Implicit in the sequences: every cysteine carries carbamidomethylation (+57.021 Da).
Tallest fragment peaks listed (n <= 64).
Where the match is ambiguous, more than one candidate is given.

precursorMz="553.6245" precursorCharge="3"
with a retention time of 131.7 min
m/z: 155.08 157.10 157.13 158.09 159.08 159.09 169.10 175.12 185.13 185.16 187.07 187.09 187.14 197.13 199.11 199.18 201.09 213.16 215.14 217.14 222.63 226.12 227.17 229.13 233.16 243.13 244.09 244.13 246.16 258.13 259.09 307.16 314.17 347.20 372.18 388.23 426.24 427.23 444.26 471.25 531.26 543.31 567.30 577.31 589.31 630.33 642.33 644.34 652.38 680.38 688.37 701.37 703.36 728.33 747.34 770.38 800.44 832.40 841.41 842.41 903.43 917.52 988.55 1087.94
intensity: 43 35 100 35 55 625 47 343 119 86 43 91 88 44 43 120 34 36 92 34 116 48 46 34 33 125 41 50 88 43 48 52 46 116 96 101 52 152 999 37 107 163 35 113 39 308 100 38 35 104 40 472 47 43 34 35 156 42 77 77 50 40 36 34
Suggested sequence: AATMLEELVAWPTAR
Estimated confidence: near certain, 99%
Mods: none
Elemental formula: C74H119N19O22S
Monoisotopic mass: 1657.8498 Da
Share of listed intensity explained: 67%
Backbone bonds with an ion: 8 of 14
Protein: PD-(D/E)XK endonuclease-like domain-containing protein (SPO3872, Q5LLQ0)
Location: 777-791
Organism: Ruegeria pomeroyi
Fragment annotation: y1-NH3 158.09 | W immonium 159.09 | y1 175.12 | LV-CO internal 185.16 | PT internal 199.11 | LV internal 213.16 | LE-CO internal 215.14 | y4++ 222.63 | b3-H2O 226.12 | y2-NH3 229.13 | LE internal 243.13 | b3 244.13 | y2 246.16 | AW internal 258.13 | EE internal 259.09 | y5-NH3++ 307.16 | y3 347.20 | LEE internal 372.18 | y4-H2O 426.24 | y4-NH3 427.23 | y4 444.26 | EELV internal 471.25 | y5 630.33 | y6 701.37 | b7-H2O 728.33 | y7 800.44 | b8-H2O 841.41 | b8-H2O iso1 842.41

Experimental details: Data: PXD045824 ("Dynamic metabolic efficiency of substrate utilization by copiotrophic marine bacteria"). Organisms in this study: Alteromonas macleodii and Ruegeria pomeroyi DSS-3. Sample details: strain: DSS-3; material: cells; medium: glucose + acetate. The digestion used trypsin. Which instrument? Orbitrap Fusion.